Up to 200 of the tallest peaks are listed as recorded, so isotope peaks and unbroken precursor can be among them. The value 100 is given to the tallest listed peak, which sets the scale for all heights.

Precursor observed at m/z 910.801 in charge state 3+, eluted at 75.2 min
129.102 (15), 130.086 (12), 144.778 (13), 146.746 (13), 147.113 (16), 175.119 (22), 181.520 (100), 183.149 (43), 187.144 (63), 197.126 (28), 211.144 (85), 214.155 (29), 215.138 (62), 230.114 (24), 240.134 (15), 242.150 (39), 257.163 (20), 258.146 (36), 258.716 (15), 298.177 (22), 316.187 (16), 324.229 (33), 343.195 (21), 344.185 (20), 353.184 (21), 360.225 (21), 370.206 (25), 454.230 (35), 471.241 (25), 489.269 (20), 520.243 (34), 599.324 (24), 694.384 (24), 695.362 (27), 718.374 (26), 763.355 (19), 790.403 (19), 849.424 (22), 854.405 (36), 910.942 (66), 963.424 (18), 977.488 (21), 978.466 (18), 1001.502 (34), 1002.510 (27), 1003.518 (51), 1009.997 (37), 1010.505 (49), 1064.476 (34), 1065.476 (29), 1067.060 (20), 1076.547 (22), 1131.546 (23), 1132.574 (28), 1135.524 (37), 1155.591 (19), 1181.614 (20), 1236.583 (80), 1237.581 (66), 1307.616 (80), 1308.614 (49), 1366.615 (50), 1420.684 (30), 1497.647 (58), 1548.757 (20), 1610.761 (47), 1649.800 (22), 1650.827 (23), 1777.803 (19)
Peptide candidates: {"QLQTQLAAVQTQLATATAEKDESER": 0.99}
Modified residues: none; Chemical formula: C113H192N34O44; Monoisotopic mass: 2729.3832 Da; Intensity explained: 40%; Cleavages seen: 15 of 24; Source protein: Uncharacterized protein (TGME49_313480, S8ERD7); Position in protein: 387-411; Organism: Toxoplasma gondii; Observed mass: 2729.381 Da; Order not fixed by the main ion series: Q1-L2, T4-Q5, A7-Q10, A18-E19, K20-D21, E22-E24
Annotation:
y1 175.119
y4 520.243
y6 763.355
y8 963.424
y9 1064.476
y10 1135.524
y11 1236.583
y12 1307.616
y13 1420.684
y14 1548.757
y15 1649.800
y19²⁺ 1009.997
b2 242.150
b3 370.206
b5 599.324
y19-NH3²⁺ 1001.502
b3-NH3 353.184
b4-NH3 454.230
b6-H2O 694.384
b6-NH3 695.362
a2 214.155
int(LQT) 343.195
y19²⁺ M+1 1010.505
y9 M+1 1065.476
y11 M+1 1237.581
y12 M+1 1308.614

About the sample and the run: Organism of origin: Toxoplasma gondii ME49. Sample details: strain: ME49; extract: in-gel tryptic digest. The protease here was trypsin. The mass spectrometer was Orbitrap Eclipse.